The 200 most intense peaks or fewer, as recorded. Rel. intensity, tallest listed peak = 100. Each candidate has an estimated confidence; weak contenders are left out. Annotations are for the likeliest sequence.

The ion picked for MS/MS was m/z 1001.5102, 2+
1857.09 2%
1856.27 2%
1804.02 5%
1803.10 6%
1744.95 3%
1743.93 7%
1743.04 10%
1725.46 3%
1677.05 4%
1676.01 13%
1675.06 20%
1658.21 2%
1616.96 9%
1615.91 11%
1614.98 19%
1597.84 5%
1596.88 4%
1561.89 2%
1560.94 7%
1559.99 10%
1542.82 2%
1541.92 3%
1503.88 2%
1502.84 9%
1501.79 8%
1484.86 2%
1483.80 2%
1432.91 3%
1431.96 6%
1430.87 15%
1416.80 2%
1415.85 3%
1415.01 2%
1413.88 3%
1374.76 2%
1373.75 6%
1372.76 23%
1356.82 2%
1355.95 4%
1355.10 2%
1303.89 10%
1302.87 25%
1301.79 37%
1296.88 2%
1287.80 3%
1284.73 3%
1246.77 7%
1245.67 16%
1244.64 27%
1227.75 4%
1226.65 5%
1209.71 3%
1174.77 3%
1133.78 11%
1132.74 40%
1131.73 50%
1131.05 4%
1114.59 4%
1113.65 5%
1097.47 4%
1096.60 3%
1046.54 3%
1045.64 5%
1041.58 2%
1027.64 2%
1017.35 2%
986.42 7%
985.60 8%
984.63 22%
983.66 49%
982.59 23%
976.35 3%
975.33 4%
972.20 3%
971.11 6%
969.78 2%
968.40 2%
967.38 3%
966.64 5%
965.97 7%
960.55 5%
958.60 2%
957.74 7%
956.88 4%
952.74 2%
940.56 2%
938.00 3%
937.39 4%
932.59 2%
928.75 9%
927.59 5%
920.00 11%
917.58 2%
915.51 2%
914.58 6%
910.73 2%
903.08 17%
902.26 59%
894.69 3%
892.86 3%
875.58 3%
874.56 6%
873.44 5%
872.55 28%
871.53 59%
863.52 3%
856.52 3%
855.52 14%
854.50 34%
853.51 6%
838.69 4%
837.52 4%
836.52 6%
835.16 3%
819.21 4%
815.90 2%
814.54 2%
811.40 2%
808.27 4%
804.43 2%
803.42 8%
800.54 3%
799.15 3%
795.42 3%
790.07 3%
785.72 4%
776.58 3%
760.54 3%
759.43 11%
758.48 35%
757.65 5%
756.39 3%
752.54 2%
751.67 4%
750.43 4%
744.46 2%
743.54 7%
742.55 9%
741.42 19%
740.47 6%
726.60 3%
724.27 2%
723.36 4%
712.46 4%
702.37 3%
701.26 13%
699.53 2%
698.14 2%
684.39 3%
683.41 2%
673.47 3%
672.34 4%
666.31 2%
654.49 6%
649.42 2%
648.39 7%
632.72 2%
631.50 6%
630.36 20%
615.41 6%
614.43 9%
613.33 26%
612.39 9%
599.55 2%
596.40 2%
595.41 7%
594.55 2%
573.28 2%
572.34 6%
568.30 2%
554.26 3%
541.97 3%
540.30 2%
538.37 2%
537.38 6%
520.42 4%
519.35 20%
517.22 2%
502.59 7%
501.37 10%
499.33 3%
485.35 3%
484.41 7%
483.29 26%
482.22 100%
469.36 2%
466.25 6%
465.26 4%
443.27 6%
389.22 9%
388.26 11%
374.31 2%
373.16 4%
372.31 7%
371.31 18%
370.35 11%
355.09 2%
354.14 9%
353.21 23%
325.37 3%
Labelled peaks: 370.35: y3-H2O, 371.31: y3-NH3, 372.31: y3-NH3 isotope, 388.26: y3, 443.27: b4, 501.37: y4, 572.34: b5, 573.28: b5 isotope, 612.39: y5-H2O, 613.33: y5-NH3, 614.43: y5-NH3 isotope, 630.36: y5, 631.50: y5 isotope, 683.41: b6-H2O, 684.39: b6-NH3, 701.26: b6, 702.37: b6 isotope, 741.42: y6-NH3, 742.55: y6-NH3 isotope, 758.48: y6, 759.43: y6 isotope, 854.50: b7-NH3, 855.52: b7-NH3 isotope, 871.53: b7 or y7, 902.26: y14 2+, 928.75: b15 2+, 982.59: y8-H2O, 983.66: y8-NH3, 1131.73: y9, 1132.74: y9 isotope, 1226.65: b10-H2O, 1244.64: b10, 1245.67: b10 isotope, 1301.79: y10, 1302.87: y10 isotope, 1372.76: b11, 1373.75: b11 isotope, 1413.88: y11-NH3, 1415.01: y11-NH3 isotope, 1430.87: y11, 1431.96: y11 isotope, 1483.80: b12-H2O, 1484.86: b12-NH3, 1501.79: b12, 1502.84: b12 isotope, 1541.92: y12-H2O, 1559.99: y12, 1560.94: y12 isotope, 1596.88: b13-H2O, 1597.84: b13-NH3, 1614.98: b13, 1615.91: b13 isotope, 1675.06: y13, 1676.01: y13 isotope, 1743.04: b14, 1743.93: b14 isotope, 1803.10: y14, 1804.02: y14 isotope
Peptide: AQKDEEK(ac)MEIQEIQLK
Confidence: 90%
PTMs: acetylation on K7; Theoretical neutral mass: 2001.0089 Da; Mass error: -1.5 ppm; Intensity explained: 54%; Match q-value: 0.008; Protein: Tropomyosin alpha-1 chain (TPM1, P09493); Residues: 134-149; Taxon: Homo sapiens; Neutral mass: 2001.006 Da

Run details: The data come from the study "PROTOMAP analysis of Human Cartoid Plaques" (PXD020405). Organism: Homo sapiens. Recorded for this sample: material: carotid atherosclerotic plaque tissue; clinical group: carotid atherosclerosis; method: SDS-PAGE in-gel tryptic digest, label-free LC-MS/MS; fraction: gel band 14. Proteins were subjected to digestion with trypsin. Peptides were fragmented with CID. Expect fragment mass errors of up to 0.5 m/z.